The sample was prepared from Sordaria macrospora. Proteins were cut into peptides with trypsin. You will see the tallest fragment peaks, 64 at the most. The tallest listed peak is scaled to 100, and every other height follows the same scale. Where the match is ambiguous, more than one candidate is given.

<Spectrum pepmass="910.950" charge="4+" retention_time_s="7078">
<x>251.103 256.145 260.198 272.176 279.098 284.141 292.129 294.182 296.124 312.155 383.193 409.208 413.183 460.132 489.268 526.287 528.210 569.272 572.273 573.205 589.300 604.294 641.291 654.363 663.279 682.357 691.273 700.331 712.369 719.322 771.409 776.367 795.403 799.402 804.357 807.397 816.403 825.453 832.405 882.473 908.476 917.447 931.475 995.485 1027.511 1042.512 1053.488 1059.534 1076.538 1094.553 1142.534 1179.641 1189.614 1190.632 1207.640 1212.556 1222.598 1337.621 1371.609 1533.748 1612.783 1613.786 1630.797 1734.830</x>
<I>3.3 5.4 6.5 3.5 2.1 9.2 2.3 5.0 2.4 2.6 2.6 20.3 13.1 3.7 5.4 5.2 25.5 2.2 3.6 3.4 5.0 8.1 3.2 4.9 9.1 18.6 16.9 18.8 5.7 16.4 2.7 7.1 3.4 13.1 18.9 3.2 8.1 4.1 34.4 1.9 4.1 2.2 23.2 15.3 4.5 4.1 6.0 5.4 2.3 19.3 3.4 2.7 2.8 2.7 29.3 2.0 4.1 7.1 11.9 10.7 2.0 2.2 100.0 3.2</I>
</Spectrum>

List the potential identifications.
WIGPEVPSEVLPWEDYIPPVDYQVIDDNDIK
Reliability: almost certain, 99%

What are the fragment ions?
{"DY-CO internal": 251.103, "PW-CO internal": 256.145, "y2": 260.198, "a2": 272.176, "DY internal": 279.098, "PW internal": 284.141, "YQ internal": 292.129, "PPV internal": 294.182, "PVD internal": 312.155, "GPEV internal": 383.193, "PPVD internal": 409.208, "PWE internal": 413.183, "DDND internal": 460.132, "y4": 489.268, "PSEVL internal": 526.287, "PWED internal": 528.210, "PPVDY internal": 572.273, "y5": 604.294, "a6": 654.363, "b6": 682.357, "PWEDY internal": 691.273, "PPVDYQ internal": 700.331, "y6": 719.322, "PWEDYI internal": 804.357, "y14-NH3^2": 807.397, "y7": 832.405, "y8": 931.475, "b9": 995.485, "y9-NH3": 1042.512, "y9": 1059.534, "b10-H2O": 1076.538, "b10": 1094.553, "a11": 1179.641, "b11": 1207.640, "y10": 1222.598, "y11": 1337.621, "y13": 1533.748, "y14-H2O": 1612.783, "y14-NH3": 1613.786, "y14": 1630.797, "b15": 1734.830}

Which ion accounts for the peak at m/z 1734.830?
For m/z 1734.830, the assignment is b15: the first 15 residues (WIGPEVPSEVLPWED), charge 1+.

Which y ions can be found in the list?
y2, y4, y5, y6, y7, y8, y9, y10, y11, y13 and y14.

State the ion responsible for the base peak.
The ion at m/z 1630.797 is y14, corresponding to the last 14 residues (PPVDYQVIDDNDIK), charge 1+.